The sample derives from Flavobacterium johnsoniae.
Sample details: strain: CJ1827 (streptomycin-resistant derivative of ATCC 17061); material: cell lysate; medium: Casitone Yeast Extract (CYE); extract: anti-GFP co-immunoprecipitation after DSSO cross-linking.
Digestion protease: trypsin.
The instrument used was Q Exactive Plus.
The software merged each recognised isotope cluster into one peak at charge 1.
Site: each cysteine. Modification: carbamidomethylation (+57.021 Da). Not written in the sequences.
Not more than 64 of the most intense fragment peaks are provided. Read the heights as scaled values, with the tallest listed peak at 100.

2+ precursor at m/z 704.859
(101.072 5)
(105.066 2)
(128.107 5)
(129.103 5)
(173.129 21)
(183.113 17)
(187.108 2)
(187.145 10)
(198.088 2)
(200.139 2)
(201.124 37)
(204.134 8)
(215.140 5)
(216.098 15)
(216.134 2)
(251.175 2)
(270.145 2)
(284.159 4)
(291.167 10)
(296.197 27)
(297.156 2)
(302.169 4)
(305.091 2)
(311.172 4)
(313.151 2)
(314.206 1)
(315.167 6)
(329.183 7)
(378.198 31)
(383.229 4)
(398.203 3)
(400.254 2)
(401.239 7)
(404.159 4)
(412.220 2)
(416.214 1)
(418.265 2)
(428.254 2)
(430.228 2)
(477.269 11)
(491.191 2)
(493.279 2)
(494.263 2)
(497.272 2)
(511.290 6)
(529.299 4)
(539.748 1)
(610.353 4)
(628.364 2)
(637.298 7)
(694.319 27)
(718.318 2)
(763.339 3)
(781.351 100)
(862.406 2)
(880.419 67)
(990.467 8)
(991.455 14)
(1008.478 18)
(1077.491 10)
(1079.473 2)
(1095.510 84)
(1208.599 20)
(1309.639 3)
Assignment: SLNTLSKETEMR 0.90
Modified residues: none; Molecular formula: C57H101N17O22S; Calculated mass: 1407.7028 Da; Share of listed intensity explained: 31%; Bonds covered: 4 of 11; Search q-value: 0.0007; Protein: Uncharacterized protein (Fjoh_1341, A5FK96); Organism: Flavobacterium johnsoniae
Fragment annotation: y7 (880.42), y10 (1208.60), b2 (201.12), b3 (315.17), b4 (416.21), b5 (529.30), y7-18 (862.41), b2-18 (183.11), b3-18 (297.16), b4-18 (398.20), b5-18 (511.29), a2 (173.13), TLS-18 internal (284.16), TLS internal (302.17), LNT-18 internal (311.17), LNT internal (329.18)